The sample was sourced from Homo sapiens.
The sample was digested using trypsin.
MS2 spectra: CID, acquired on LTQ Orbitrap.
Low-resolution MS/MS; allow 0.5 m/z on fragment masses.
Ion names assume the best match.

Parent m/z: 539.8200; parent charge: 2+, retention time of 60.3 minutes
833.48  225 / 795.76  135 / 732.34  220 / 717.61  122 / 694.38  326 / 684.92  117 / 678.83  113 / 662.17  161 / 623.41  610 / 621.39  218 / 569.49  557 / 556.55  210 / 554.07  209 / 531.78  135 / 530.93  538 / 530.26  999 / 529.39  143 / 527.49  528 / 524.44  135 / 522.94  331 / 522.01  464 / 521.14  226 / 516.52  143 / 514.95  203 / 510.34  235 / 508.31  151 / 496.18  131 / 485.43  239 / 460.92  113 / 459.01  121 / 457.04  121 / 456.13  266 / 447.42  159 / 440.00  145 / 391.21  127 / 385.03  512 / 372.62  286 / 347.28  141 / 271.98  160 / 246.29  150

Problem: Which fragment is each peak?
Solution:
y(2) +AR 246.29
y(3) +T 347.28
y(4) +Y 510.34
y(5) +L 623.41
y(6) +A 694.38
y(8)++ +LL 460.92
b(3) +SAL 271.98
b(4) +L 385.03
b(5) +A 456.13
b(6) +L 569.49
b(7) +Y 732.34
b(8) +T 833.48
prec-H2O++ 530.93

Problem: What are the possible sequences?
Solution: SALLALYTAR, 0.99

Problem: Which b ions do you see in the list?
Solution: b3, b4, b5, b6, b7 and b8.

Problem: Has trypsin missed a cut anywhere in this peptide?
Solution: Count: 0.

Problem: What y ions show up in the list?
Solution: y2, y3, y4, y5, y6 and y8.

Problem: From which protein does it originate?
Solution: Inositol polyphosphate 4-phosphatase type II (INPP4B, O15327), residues 468 to 477.